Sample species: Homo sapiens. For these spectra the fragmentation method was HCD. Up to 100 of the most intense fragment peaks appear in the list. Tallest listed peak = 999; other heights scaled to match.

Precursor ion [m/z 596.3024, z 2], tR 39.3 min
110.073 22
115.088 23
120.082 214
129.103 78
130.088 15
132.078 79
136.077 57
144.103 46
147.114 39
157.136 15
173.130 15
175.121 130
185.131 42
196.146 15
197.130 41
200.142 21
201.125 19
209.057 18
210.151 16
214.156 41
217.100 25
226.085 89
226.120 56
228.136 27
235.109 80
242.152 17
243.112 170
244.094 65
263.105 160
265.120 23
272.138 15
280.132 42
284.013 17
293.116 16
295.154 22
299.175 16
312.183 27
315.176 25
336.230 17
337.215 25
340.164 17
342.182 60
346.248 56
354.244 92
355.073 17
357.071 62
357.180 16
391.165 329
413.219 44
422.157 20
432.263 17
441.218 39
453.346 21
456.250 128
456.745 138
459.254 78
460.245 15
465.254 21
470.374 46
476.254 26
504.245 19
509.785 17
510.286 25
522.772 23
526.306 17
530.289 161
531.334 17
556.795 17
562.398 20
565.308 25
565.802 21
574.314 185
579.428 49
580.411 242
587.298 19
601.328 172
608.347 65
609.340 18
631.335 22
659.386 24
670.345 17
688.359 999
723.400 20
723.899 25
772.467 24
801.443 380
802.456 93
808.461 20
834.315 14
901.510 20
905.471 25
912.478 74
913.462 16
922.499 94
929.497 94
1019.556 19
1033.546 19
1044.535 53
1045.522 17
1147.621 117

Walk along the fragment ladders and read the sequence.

Charge 2+ and m/z 596.3024 put the neutral mass of the precursor at 1190.590 Da.

y-ion series, C-terminus onward, starting at 19.018 (water plus a proton):
y1 175.121: +156.103 = R
y2 312.183: +137.062 = H
y3 459.254: +147.071 = F
y4 530.289: +71.035 = A
y5 601.328: +71.039 = A
y6 688.359: +87.031 = S
y7 801.443: +113.084 = L/I
y8 929.497: +128.054 = Q
y9 1044.535: +115.038 = D
The gap from the last y ion to the whole peptide (MH+) is 147.06, which corresponds to F

In the b series, reading runs from the N-terminus and begins at a proton (1.007):
b2 263.105: +262.098 = a gap that fits D + F, or M + M (order open)
b3 391.165: +128.060 = Q
b4 504.245: +113.080 = L/I

The matching sequence is FDQISAAFHR, which has a calculated mass of 1190.583 Da. The ladders do not distinguish L from I.

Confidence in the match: 99%
Fragment matches: [(175.121, "y1+"), (312.183, "y2+"), (459.254, "y3+"), (530.289, "y4+"), (601.328, "y5+"), (688.359, "y6+"), (801.443, "y7+"), (929.497, "y8+"), (465.254, "y8++"), (1044.535, "y9+"), (522.772, "y9++"), (263.105, "b2+"), (391.165, "b3+"), (504.245, "b4+"), (295.154, "y2-NH3+"), (670.345, "y6-H2O+"), (912.478, "y8-NH3+"), (456.250, "y8-H2O++"), (456.745, "y8-NH3++"), (235.109, "a2+"), (476.254, "a4+"), (587.298, "precursor-H2O++"), (173.130, "internal IS-CO"), (201.125, "internal IS"), (214.156, "internal QI-CO"), (242.152, "internal QI"), (244.094, "internal DQ"), (357.180, "internal DQI"), (110.073, "imm H"), (120.082, "imm F")]